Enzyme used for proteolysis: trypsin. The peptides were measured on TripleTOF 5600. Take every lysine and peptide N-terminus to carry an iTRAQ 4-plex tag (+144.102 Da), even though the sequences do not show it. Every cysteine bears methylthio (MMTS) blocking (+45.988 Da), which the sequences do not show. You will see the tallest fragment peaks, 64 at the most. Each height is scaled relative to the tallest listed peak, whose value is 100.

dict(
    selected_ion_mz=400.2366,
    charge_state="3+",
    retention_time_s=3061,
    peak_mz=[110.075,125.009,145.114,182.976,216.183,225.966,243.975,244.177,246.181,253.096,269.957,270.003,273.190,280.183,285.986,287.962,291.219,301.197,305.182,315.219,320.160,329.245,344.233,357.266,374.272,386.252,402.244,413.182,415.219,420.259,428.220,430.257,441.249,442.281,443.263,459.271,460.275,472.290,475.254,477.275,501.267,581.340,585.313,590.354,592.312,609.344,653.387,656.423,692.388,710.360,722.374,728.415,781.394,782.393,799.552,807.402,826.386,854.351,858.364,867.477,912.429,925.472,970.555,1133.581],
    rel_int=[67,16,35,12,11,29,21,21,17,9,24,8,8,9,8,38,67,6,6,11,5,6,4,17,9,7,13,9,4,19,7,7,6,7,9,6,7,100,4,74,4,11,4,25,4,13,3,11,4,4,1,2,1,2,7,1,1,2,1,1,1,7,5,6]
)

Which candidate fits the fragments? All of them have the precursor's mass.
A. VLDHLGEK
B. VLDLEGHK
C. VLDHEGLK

A = VLDHLGEK. Count the b and y ions that match: 9 for A, 4 for B and 7 for C.

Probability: 99%
Explained peaks: 216.183 a1, 244.177 b1, 253.096 internal-DH, 291.219 y1, 305.182 b4^2, 357.266 b2, 402.244 y2-H2O, 420.259 y2, 459.271 y3-H2O, 472.290 b3, 477.275 y3, 590.354 y4, 609.344 b4